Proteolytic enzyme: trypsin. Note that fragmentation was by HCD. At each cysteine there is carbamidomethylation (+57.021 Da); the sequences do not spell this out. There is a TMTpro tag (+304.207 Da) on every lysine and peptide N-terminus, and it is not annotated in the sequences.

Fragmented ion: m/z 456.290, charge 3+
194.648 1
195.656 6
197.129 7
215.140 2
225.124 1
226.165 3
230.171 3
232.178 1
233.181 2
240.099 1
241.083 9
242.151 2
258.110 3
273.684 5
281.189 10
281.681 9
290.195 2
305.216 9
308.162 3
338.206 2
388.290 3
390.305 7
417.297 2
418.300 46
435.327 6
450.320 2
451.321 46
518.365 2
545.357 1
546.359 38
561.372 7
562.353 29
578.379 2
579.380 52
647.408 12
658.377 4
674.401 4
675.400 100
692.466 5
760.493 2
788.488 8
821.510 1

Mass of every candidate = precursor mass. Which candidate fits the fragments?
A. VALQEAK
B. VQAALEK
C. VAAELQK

C. Compare the matched b and y ions: 2 for A, 2 for B and 9 for C.

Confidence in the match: very likely, 90%
Fragment assignments:
226.165	y1^2
242.151	internal LQ
281.681	y2-NH3^2
290.195	y2^2
305.216	tag ion
451.321	y1
518.365	a3
546.359	b3
561.372	y2-H2O
562.353	y2-NH3
579.380	y2
647.408	a4
675.400	b4
692.466	y3
760.493	a5
788.488	b5
821.510	y4